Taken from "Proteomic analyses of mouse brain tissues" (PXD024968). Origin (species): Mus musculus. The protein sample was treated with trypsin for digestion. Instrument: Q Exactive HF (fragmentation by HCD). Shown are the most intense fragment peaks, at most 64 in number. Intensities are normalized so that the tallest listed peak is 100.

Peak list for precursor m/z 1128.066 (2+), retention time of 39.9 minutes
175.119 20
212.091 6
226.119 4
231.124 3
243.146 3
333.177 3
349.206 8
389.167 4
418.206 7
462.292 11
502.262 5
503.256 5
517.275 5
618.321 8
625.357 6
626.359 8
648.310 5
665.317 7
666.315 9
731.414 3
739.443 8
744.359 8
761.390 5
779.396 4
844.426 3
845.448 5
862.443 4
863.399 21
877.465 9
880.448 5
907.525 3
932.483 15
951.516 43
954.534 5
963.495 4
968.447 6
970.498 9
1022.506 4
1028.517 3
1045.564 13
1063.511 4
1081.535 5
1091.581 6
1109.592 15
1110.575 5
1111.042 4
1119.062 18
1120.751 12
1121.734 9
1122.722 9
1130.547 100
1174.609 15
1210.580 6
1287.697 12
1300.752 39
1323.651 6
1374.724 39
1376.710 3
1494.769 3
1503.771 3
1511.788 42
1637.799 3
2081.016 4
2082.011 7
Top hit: VTDADNKHSLELSNLTVQDR - 0.99
Modifications: none | Calculated monoisotopic mass: 2254.1190 Da | Matched intensity: 44% | Cleavages seen: 14 of 19 | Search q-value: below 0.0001 | Protein match: Titin (Ttn, A2ASS6) | Protein positions: 4487-4506
Marked peaks:
mz,ion
175.119,y1
243.146,int NK
418.206,y3
517.275,y4
618.321,y5
731.414,y6
744.359,b7
845.448,y7
863.399,b8-H2O
877.465,y15^2
932.483,y8
968.447,b9
970.498,y17^2
1045.564,y9
1063.511,b10-H2O
1081.535,b10
1119.062,parent-H2O^2
1174.609,y10
1210.580,b11
1287.697,y11
1323.651,b12
1374.724,y12
1494.769,y13-NH3
1511.788,y13
1637.799,b15
2081.016,b19
2082.011,b19 13C